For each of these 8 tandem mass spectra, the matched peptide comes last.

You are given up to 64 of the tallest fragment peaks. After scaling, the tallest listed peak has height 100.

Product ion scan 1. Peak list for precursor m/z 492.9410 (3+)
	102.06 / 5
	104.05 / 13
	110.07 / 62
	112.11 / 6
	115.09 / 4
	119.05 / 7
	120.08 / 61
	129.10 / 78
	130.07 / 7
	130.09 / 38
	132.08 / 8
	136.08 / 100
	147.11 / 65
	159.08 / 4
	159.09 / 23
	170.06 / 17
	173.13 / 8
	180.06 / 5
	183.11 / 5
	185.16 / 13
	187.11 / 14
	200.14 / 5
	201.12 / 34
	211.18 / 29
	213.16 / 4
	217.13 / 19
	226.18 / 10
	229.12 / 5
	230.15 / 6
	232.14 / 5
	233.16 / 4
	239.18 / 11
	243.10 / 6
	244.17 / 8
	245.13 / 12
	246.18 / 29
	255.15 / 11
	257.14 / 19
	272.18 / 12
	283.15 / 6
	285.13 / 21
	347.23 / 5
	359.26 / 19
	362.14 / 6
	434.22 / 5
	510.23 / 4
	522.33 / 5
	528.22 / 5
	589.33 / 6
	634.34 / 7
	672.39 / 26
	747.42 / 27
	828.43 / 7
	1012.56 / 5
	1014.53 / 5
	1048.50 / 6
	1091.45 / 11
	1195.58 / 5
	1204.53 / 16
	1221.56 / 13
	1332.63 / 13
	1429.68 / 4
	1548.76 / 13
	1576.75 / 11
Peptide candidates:
1) WLFETKPIDSIK | 0.90
PTMs: none | Precursor error: -0.8 ppm | Share of listed intensity explained: 32% | Bonds covered: 4 of 11 | From protein: Xin actin-binding repeat-containing 2a (xirp2a, F8W4U4) | Location: 1220-1231 | Measured neutral mass: 1475.801 Da
Fragment annotation: y1-H2O+ = 129.10; y1+ = 147.11; imm(F) = 120.08; y1-NH3+ = 130.09; y6+ = 672.39; imm(W) = 159.09; a2+ = 272.18; y10++ = 589.33; imm(E) = 102.06; y3+ = 347.23; y9-H2O+ = 1012.56

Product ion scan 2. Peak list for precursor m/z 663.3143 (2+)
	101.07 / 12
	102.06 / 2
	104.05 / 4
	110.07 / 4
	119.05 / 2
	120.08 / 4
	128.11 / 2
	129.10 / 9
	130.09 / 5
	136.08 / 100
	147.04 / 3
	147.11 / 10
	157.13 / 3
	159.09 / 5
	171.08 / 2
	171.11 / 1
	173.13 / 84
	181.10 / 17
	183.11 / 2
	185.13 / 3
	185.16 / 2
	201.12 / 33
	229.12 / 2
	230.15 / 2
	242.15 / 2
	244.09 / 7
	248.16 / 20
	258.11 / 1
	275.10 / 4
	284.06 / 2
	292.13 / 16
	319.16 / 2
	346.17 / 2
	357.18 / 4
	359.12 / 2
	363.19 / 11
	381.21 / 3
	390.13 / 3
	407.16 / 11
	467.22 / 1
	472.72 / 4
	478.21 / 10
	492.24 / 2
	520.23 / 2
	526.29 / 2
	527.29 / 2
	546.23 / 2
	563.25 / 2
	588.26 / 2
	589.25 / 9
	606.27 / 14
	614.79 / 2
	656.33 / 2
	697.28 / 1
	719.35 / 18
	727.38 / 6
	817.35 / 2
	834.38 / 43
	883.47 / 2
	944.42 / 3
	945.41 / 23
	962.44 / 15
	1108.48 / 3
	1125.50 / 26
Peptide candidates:
1) SLYQDIQDDTK | 0.99
PTMs: none | Precursor error: -0.5 ppm | Share of listed intensity explained: 80% | Bonds covered: 9 of 10 | From protein: Annexin A1a isoform X1 (anxa1a, A0A8M3AS99) | Location: 317-327 | Measured neutral mass: 1324.614 Da
Fragment annotation: imm(Y) = 136.08; a2+ = 173.13; y7+ = 834.38; b2+ = 201.12; y9+ = 1125.50; y2+ = 248.16; y6+ = 719.35; int. YQ = 292.13; y8+ = 962.44; y5+ = 606.27; imm(Q) = 101.07; int. YQD = 407.16; y3+ = 363.19; y4+ = 478.21; y1+ = 147.11; y5-NH3+ = 589.25; y1-H2O+ = 129.10; int. QD = 244.09; y1-NH3+ = 130.09; y8-H2O++ = 472.72; int. QDI = 357.18; y8-H2O+ = 944.42; y9-NH3+ = 1108.48; y9++ = 563.25; int. DI = 229.12; int. IQ = 242.15; b4+ = 492.24; int. QDD = 359.12; b3-H2O+ = 346.17; y5-H2O+ = 588.26; y2-H2O+ = 230.15; b2-H2O+ = 183.11

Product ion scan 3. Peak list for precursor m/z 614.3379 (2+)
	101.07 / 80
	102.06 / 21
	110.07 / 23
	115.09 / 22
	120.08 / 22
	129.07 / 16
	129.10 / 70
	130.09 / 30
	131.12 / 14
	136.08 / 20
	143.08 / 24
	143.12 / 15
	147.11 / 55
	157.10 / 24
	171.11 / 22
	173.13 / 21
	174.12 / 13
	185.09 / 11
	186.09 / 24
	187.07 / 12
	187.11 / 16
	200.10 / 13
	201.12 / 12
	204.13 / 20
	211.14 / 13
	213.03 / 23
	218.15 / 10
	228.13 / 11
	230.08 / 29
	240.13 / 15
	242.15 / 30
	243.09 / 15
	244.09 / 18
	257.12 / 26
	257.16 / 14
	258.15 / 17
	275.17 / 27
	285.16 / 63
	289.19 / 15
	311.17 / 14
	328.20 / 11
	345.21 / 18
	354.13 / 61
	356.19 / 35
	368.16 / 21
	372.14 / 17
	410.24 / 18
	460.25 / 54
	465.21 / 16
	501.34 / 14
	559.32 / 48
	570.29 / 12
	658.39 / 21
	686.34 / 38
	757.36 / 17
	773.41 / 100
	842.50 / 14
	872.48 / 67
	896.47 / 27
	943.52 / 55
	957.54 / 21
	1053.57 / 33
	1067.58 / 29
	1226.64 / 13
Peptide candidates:
1) AAQDGANVVIAAK | 0.98
PTMs: none | Precursor error: -0.5 ppm | Share of listed intensity explained: 23% | Bonds covered: 7 of 12 | From protein: Hydroxysteroid dehydrogenase-like protein 2 (hsdl2, Q6P5L8) | Location: 30-42 | Measured neutral mass: 1226.661 Da
Fragment annotation: imm(Q) = 101.07; y1-H2O+ = 129.10; y1+ = 147.11; y1-NH3+ = 130.09; y11-H2O+ = 1067.58; b2+ = 143.08; a2+ = 115.09; y10+ = 957.54; y3+ = 289.19; y5+ = 501.34; y9+ = 842.50; y2-NH3+ = 201.12; y2+ = 218.15
Apparently also in the isolation window: VGQAVDVVGQAGK, 2+, precursor 614.34. Ions: b2+ = 157.10; y2+ = 204.13; y3+ = 275.17; b3+ = 285.16; b4+ = 356.19; y5+ = 460.25; y6+ = 559.32; b6+ = 570.29; y7+ = 658.39; y8+ = 773.41; y9+ = 872.48; y10+ = 943.52

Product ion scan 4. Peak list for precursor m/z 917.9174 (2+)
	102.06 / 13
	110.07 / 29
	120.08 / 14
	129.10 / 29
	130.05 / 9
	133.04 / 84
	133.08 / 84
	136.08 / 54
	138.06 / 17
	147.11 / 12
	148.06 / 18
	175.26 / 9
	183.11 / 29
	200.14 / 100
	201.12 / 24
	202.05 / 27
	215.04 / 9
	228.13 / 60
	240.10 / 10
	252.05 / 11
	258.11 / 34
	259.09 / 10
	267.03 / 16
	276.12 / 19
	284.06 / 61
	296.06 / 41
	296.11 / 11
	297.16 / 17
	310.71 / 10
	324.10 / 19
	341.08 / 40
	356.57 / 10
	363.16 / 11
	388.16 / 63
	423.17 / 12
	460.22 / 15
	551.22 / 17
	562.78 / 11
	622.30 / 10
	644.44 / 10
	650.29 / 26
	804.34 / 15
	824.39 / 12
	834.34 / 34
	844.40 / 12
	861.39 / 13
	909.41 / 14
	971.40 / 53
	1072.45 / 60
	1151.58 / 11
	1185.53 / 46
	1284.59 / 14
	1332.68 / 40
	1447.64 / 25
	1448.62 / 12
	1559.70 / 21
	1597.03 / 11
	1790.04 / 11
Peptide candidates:
1) NLC(cam)YVITHGEDKEQE | 0.99
PTMs: carbamidomethylation on C3 | Precursor error: -0.0 ppm | Share of listed intensity explained: 58% | Bonds covered: 9 of 14 | From protein: Myosin regulatory light chain 10 (myl10, Q567X8) | Location: 153-167 | Measured neutral mass: 1833.820 Da
Fragment annotation: a2+ = 200.14; imm(C(cam)) = 133.04; b3+ = 388.16; b2+ = 228.13; y9+ = 1072.45; imm(Y) = 136.08; y8+ = 971.40; y10+ = 1185.53; y2-H2O+ = 258.11; y7+ = 834.34; imm(H) = 110.07; b5+ = 650.29; y12+ = 1447.64; b13+ = 1559.70; int. C(cam)Y = 324.10; y2+ = 276.12; y1+ = 148.06; b4+ = 551.22; y13++ = 804.34; p-NH3++ = 909.41; y11+ = 1284.59; imm(E) = 102.06; b14++ = 844.40; int. C(cam)YV = 423.17; int. C(cam)Y-CO = 296.11; y2-NH3+ = 259.09; a5+ = 622.30; y1-H2O+ = 130.05

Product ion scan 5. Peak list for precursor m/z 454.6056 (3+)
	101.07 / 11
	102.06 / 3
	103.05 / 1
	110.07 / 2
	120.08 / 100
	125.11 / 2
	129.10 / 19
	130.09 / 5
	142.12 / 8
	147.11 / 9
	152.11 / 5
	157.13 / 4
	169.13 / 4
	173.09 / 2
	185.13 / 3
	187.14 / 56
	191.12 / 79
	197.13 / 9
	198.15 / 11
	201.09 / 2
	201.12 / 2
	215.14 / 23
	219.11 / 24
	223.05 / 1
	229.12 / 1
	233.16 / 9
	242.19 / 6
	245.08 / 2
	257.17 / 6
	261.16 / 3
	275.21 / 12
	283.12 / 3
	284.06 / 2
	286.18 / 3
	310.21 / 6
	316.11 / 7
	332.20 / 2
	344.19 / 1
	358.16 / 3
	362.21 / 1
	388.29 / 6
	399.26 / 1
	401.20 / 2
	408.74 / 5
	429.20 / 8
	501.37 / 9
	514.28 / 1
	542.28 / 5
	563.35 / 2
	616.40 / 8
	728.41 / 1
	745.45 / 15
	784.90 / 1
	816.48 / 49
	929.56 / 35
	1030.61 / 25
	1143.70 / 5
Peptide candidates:
1) AFLTLAEDILKK | 0.99
PTMs: none | Precursor error: -1.2 ppm | Share of listed intensity explained: 88% | Bonds covered: 10 of 11 | From protein: small monomeric GTPase (rab10, Q6DGV5) | Location: 162-173 | Measured neutral mass: 1360.795 Da
Fragment annotation: imm(F) = 120.08; a2+ = 191.12; int. LT-CO = 187.14; y7+ = 816.48; y8+ = 929.56; y9+ = 1030.61; b2+ = 219.11; int. LT = 215.14; y1-H2O+ = 129.10; y6+ = 745.45; y2+ = 275.21; int. LT-H2O = 197.13; y1+ = 147.11; int. FL-CO = 233.16; y4+ = 501.37; y5+ = 616.40; int. LAED = 429.20; int. AED = 316.11; int. LK = 242.19; y3+ = 388.29; y10+ = 1143.70; y1-NH3+ = 130.09; y7++ = 408.74; int. LA-CO = 157.13; int. LA = 185.13; int. FL = 261.16; imm(E) = 102.06; int. EDI = 358.16; int. TLA = 286.18; int. AE = 201.09; y10-H2O++ = 563.35; int. AE-CO = 173.09; int. DI-CO = 201.12; b3+ = 332.20; int. ED = 245.08; int. LTLA = 399.26; int. FLT = 362.21; int. DI = 229.12

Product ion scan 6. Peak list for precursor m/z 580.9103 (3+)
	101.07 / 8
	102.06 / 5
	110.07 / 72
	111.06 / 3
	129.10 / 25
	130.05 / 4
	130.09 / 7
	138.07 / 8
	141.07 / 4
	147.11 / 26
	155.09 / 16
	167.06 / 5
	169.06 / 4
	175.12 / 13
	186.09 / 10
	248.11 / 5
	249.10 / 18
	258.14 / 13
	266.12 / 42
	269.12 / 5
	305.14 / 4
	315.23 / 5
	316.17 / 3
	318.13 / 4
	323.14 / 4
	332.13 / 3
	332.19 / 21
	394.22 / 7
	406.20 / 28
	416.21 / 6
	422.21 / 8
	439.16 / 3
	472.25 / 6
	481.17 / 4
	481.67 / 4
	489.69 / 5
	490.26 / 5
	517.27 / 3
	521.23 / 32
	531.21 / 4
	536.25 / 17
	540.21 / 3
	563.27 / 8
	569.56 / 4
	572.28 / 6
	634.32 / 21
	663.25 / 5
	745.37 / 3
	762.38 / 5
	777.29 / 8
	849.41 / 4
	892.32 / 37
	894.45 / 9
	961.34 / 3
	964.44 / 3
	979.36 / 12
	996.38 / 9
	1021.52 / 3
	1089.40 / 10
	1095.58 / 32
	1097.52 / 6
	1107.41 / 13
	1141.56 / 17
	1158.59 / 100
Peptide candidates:
1) (ac)-SGDHSHNDSQIDSGSR | 0.99
PTMs: acetylation on the N-terminus | Precursor error: -0.3 ppm | Share of listed intensity explained: 38% | Bonds covered: 10 of 15 | From protein: DNA topoisomerase I (top1a, Q1ED17) | Location: 2-17 | Measured neutral mass: 1739.709 Da
Fragment annotation: imm(H) = 110.07; b8+ = 892.32; y5+ = 521.23; y4+ = 406.20; y6+ = 634.32; y1+ = 175.12; b10+ = 1107.41; b9+ = 979.36; b10-H2O+ = 1089.40; b7+ = 777.29; imm(Q) = 101.07; a1+ = 102.06; b6+ = 663.25; y7+ = 762.38; b9-NH3++ = 481.67; b9-H2O++ = 481.17; b1+ = 130.05; b2-H2O+ = 169.06; y8+ = 849.41; b6++ = 332.13; y9+ = 964.44; b9-H2O+ = 961.34; b4+ = 439.16

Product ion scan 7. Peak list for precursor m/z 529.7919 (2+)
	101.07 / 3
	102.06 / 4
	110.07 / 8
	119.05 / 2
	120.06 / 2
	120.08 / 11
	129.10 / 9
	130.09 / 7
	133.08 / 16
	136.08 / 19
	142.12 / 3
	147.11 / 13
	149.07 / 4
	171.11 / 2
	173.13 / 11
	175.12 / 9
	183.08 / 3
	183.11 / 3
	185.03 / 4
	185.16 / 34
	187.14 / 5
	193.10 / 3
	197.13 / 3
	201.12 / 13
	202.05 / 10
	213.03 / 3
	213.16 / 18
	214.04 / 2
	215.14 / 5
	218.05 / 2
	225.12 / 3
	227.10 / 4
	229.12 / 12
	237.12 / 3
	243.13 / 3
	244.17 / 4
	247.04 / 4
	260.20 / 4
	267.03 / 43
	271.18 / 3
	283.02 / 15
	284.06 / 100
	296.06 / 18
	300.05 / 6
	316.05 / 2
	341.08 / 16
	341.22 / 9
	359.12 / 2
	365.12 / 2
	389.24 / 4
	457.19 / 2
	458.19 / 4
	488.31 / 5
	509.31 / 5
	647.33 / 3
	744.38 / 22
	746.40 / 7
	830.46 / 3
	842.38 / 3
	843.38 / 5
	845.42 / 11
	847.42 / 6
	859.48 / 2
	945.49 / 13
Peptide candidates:
1) IDENVVEIK | 0.90
PTMs: none | Precursor error: +3.5 ppm | Share of listed intensity explained: 15% | Bonds covered: 6 of 8 | From protein: Syntaxin-3 (stx3a, B8A651) | Location: 46-54 | Measured neutral mass: 1057.569 Da
Fragment annotation: y1+ = 147.11; a2+ = 201.12; y8+ = 945.49; b2+ = 229.12; y1-H2O+ = 129.10; y1-NH3+ = 130.09; y4+ = 488.31; y3+ = 389.24; y2+ = 260.20; imm(E) = 102.06; y7+ = 830.46

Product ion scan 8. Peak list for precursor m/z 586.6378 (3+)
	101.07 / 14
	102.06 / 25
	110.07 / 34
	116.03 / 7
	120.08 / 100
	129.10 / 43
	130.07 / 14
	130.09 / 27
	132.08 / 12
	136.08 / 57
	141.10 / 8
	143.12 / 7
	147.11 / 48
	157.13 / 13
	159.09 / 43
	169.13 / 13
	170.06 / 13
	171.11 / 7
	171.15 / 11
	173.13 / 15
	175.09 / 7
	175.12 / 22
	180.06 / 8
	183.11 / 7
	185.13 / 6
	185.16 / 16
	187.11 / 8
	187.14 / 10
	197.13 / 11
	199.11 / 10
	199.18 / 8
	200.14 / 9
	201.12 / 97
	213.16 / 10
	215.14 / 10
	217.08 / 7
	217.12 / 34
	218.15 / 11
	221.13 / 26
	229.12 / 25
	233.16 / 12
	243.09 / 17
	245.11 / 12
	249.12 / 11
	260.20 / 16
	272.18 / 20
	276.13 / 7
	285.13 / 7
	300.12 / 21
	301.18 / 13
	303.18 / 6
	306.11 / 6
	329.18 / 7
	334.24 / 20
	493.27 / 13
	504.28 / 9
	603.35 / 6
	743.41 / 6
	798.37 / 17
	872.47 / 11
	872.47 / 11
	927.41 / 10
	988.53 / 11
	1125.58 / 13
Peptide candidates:
1) WIWFHVESPTNTIK | 0.90
PTMs: none | Precursor error: -1.2 ppm | Share of listed intensity explained: 34% | Bonds covered: 4 of 13 | From protein: Fucosyltransferase (fut9d, Q2VU44) | Location: 136-149 | Measured neutral mass: 1756.892 Da
Fragment annotation: imm(F) = 120.08; y1+ = 147.11; imm(W) = 159.09; y1-H2O+ = 129.10; imm(H) = 110.07; y1-NH3+ = 130.09; imm(E) = 102.06; a2+ = 272.18; y2+ = 260.20; y10+ = 1125.58; y9+ = 988.53; int. NTI = 329.18

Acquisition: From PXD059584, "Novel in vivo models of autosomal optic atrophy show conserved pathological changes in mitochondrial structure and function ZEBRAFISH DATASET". Source organism: Danio rerio. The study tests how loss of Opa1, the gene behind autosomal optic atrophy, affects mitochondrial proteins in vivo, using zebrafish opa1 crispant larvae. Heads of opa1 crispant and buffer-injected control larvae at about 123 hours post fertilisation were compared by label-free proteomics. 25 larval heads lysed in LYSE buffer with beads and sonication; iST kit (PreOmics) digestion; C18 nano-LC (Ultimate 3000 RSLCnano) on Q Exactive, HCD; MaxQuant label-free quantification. Protein digestion was performed with trypsin. Mass spectrometer: Q Exactive. These are deconvoluted peaks, so an ion of higher charge, the precursor included, can appear at its 1+ m/z.